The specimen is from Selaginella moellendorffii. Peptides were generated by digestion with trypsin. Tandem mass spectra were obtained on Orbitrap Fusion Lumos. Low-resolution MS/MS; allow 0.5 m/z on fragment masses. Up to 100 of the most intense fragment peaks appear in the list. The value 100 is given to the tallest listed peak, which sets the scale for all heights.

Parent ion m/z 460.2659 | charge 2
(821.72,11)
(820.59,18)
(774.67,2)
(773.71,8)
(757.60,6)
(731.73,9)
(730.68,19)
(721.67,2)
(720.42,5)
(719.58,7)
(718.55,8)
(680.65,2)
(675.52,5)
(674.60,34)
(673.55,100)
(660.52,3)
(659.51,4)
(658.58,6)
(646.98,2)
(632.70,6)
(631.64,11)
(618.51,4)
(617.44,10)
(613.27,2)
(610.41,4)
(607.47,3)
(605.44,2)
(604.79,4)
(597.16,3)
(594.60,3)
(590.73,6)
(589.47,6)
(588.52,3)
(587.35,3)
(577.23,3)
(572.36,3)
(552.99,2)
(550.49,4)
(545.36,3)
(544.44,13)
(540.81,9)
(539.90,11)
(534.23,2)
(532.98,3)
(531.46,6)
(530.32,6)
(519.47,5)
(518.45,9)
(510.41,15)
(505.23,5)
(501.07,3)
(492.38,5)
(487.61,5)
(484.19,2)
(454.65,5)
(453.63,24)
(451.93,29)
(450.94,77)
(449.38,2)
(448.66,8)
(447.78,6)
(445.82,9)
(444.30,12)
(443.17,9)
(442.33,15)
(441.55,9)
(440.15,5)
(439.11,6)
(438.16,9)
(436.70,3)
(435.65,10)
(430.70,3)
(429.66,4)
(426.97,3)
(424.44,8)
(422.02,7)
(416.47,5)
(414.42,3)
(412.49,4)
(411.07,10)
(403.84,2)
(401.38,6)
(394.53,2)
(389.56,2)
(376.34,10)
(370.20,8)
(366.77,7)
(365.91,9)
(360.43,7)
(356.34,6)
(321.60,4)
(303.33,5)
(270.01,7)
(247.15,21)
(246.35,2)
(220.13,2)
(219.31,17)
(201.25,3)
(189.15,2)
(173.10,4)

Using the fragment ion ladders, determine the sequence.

The precursor at m/z 460.2659 with charge 2+ has a neutral mass of 918.517 Da.

We read the y series from the C-terminus, starting from water plus a proton (19.018):
y2 246.35: +227.33 = perhaps A + R, or K/Q + V, or L/I + N (order unknown)
y3 303.33: +56.98 = G
y4 416.47: +113.14 = L/I
y5 544.44: +127.97 = K/Q
y6 673.55: +129.11 = E
y7 820.59: +147.04 = F
The last y ion falls 98.93 short of MH+, which corresponds to V

b ladder, starting at 1.007 for a proton, read from the N-terminus:
b2 247.15: +246.14 = perhaps D + M, or F + V, or M(+15.99) + V (order unknown)
b3 376.34: +129.19 = E
b5 617.44: +241.10 = perhaps K/Q + L/I (order unknown)
Last b -> MH+ - H2O (whole peptide): 284.07 = perhaps F + H, or H + M(+15.99), or K/Q + R (order unknown)

So far the sequence reads VFE(K/Q)LG[227.33], with masses in place of the unread parts. L = Leu or Ile.

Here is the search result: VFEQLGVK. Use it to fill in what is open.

227.33 = VK (calculated 227.163)
Whole peptide: calculated 918.517 Da, measured 918.517.

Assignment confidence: 0.99
Ions assigned:
* 246.35 = y(2)
* 303.33 = y(3)
* 416.47 = y(4)
* 544.44 = y(5)
* 673.55 = y(6)
* 820.59 = y(7)
* 411.07 = y(7)^2
* 247.15 = b(2)
* 376.34 = b(3)
* 617.44 = b(5)
* 219.31 = a(2)
* 450.94 = prec-H2O^2
* 545.36 = y(5) iso1
* 618.51 = b(5) iso1
* 674.60 = y(6) iso1
* 821.72 = y(7) iso1